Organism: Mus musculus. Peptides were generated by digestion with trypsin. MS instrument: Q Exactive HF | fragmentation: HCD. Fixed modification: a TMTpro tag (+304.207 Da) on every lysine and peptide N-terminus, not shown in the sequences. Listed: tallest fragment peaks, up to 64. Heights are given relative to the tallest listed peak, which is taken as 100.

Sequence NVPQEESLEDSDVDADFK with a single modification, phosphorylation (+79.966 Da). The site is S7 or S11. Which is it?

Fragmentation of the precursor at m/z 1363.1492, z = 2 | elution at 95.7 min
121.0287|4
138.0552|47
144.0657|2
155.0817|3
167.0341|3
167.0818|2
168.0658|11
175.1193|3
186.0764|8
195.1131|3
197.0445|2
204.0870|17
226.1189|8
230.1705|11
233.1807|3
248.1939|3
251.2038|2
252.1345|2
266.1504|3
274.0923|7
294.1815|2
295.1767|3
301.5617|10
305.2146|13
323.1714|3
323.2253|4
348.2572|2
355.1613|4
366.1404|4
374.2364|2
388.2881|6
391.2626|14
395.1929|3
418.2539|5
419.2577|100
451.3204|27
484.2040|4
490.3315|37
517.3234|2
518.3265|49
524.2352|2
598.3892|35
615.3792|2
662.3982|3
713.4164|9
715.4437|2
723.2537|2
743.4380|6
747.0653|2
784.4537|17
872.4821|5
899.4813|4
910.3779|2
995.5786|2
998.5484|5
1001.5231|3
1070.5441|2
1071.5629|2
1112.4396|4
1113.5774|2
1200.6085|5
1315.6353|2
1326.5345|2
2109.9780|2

The site turns out to be S7: NVPQEES[Phospho]LEDSDVDADFK. The modification must be on S7, not on S11, to fit y8 at 1200.6085 and y9 at 1315.6353.

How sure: very high
Fragment assignments:
226.1189: internal PQ
305.2146: intact tag
355.1613: internal PQE
391.2626: a1
419.2577: b1
451.3204: y1
484.2040: internal PQEE
490.3315: a2
518.3265: b2
598.3892: y2
615.3792: b3
713.4164: y3
715.4437: a4
743.4380: b4
784.4537: y4
872.4821: b5
899.4813: y5
998.5484: y6
1001.5231: b6
1070.5441: b7-H3PO4
1113.5774: y7
1200.6085: y8
1315.6353: y9
2109.9780: y16-H3PO4